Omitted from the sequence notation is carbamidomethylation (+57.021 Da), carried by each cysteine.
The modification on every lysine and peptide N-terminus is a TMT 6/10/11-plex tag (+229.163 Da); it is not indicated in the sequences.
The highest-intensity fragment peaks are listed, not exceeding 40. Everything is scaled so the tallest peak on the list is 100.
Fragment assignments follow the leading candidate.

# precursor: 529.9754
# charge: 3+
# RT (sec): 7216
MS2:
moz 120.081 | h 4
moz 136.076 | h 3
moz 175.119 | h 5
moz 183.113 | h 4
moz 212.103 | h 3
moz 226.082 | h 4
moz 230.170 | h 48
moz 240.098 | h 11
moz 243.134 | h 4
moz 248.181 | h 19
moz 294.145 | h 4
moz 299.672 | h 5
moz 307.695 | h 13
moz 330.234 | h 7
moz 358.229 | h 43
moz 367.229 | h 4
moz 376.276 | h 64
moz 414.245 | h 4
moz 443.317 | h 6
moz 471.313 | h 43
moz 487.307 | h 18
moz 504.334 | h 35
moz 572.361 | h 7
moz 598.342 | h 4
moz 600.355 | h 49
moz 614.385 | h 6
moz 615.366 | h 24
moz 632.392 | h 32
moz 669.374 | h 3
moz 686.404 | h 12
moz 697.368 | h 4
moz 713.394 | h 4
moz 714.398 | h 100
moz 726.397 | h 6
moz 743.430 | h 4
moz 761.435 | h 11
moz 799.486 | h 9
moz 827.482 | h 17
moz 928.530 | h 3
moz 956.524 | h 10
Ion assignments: {"714.40": "b4", "376.28": "y1", "600.36": "b3", "230.17": "cleaved tag", "358.23": "b1", "471.31": "b2", "504.33": "y2", "632.39": "y3", "615.37": "y3-NH3", "487.31": "y2-NH3", "827.48": "b5", "686.40": "a4", "761.44": "y4", "956.52": "b6", "799.49": "a5", "330.23": "a1", "572.36": "a3", "443.32": "a2", "614.39": "y3-H2O", "697.37": "b4-NH3", "743.43": "y4-H2O", "243.13": "int. LE", "928.53": "a6"}
Peptide candidates:
  QLENLEQQK: 0.99
Chemical formula: C63[13C]8H120N16[15N]2O22; Calculated mass: 1586.9034 Da; Precursor error: +0.6 ppm; Share of listed intensity explained: 85%; Protein's organism: Homo sapiens; Stretches of unproven order: none

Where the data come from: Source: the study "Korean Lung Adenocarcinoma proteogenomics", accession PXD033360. The material is from Homo sapiens. Experimental condition: material: lung tissue; clinical group: never-smoker lung adenocarcinoma without EGFR or ALK alteration; extract: tryptic peptides, high-pH reversed-phase fraction, global proteome; fraction: 8. Digestion: trypsin. Fragmentation: HCD; instrument: Q Exactive.